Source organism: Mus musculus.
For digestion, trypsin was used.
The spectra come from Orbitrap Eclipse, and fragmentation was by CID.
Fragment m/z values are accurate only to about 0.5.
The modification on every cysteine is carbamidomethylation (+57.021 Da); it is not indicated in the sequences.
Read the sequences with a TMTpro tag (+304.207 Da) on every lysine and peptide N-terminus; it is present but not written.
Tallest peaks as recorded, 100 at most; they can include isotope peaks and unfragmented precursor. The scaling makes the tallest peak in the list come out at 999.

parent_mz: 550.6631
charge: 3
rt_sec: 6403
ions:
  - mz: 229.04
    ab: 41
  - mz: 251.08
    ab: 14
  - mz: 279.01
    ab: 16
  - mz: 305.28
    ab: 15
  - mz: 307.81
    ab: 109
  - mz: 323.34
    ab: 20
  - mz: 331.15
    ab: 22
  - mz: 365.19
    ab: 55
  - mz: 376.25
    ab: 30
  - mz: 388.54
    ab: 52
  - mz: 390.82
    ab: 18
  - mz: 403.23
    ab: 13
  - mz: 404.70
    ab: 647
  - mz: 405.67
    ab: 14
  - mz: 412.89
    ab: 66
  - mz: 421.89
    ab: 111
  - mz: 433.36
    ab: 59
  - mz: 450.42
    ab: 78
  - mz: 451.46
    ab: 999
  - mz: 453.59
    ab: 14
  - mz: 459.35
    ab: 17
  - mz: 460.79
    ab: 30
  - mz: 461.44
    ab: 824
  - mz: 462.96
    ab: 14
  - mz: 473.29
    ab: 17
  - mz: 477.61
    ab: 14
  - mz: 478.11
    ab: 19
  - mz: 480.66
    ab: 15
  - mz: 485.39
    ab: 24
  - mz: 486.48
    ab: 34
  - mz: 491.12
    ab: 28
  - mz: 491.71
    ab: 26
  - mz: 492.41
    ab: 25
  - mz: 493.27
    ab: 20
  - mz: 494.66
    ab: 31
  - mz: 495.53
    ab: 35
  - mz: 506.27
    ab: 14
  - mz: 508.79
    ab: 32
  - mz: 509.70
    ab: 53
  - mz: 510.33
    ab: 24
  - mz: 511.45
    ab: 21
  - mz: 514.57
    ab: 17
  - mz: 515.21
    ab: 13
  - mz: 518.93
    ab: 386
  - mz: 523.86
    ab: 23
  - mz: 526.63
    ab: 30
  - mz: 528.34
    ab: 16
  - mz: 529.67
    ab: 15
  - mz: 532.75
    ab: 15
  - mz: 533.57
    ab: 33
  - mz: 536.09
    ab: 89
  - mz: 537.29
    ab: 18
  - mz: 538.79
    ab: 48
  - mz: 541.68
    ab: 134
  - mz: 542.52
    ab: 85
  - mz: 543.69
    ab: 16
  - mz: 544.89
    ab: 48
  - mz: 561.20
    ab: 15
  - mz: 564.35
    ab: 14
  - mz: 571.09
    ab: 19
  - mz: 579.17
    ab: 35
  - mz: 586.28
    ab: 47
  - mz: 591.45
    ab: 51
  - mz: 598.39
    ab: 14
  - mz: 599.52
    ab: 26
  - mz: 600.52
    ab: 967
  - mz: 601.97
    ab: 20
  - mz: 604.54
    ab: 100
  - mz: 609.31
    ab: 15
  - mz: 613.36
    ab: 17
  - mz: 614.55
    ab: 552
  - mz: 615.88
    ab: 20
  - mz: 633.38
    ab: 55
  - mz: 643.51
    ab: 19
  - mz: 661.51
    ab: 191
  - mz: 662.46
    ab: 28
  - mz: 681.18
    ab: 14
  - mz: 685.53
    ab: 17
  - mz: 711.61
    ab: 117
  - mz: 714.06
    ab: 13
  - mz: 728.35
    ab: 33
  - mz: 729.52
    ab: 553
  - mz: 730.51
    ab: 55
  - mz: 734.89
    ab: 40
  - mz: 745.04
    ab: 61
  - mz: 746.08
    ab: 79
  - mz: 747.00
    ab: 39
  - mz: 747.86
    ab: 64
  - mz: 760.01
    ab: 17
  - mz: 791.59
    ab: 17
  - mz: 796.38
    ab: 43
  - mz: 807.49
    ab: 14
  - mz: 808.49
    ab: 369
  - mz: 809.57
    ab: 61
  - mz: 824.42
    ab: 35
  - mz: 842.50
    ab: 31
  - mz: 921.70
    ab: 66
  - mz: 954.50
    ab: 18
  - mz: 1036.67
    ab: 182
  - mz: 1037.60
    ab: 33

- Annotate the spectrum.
  451.46 [y1] | 614.55 [y2] | 307.81 [y2++] | 729.52 [y3] | 421.89 [y4++] | 495.53 [y5++] | 523.86 [y6++] | 604.54 [b3] | 661.51 [b4] | 808.49 [b5] | 404.70 [b5++] | 921.70 [b6] | 461.44 [b6++] | 1036.67 [b7] | 518.93 [b7++] | 600.52 [b8++] | 711.61 [y3-H2O] | 662.46 [b4 M+1] | 730.51 [y3 M+1] | 809.57 [b5 M+1] | 1037.60 [b7 M+1]

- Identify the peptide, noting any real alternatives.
  VSIGFLDYK
Probability: 0.99
Alternative assignments: none

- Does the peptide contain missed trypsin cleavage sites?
  There are none.

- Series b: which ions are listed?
  b3, b4, b5, b6, b7 and b8.

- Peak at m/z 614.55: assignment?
  At m/z 614.55 the ion is y2, which denotes the last 2 residues (YK), charge 1+.